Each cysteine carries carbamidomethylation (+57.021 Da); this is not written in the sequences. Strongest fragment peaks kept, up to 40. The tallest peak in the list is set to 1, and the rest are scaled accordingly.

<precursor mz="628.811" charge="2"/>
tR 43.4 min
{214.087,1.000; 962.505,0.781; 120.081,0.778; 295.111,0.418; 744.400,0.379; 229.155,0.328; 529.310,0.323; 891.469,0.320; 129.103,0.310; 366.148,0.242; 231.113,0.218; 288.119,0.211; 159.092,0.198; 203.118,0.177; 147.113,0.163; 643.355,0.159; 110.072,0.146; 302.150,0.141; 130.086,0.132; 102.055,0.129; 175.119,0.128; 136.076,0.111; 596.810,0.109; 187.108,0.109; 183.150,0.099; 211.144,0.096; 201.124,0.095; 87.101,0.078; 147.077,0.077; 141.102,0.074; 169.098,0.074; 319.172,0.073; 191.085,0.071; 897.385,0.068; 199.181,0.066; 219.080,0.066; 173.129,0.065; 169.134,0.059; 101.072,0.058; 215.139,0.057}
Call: FM[Oxidation]AFTNPLSGR (0.99)
PTMs: oxidation on M2
Calculated mass: 1255.6019 Da
Intensity explained: 56%
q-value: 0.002
Assignments: 120.08 is immonium F | 173.13 is LS-CO internal | 175.12 is y1 | 183.15 is PL-CO internal | 191.09 is M[Oxidation]A-CO internal | 201.12 is LS internal | 211.14 is PL internal | 219.08 is M[Oxidation]A internal | 231.11 is b2-CH4SO | 295.11 is b2 | 302.15 is y3-NH3 | 319.17 is y3 | 366.15 is b3 | 529.31 is y5 | 596.81 is parent-CH4SO²⁺ | 643.36 is y6 | 744.40 is y7 | 891.47 is y8 | 962.51 is y9

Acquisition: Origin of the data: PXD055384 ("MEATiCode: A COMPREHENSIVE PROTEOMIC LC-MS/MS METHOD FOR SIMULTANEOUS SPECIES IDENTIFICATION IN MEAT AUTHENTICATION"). Experimental condition: extract: ammonium bicarbonate protein extract, tryptic digest. The peptides come from proteins digested with trypsin. Mass spectrometer: Q Exactive. Fragmentation method: HCD.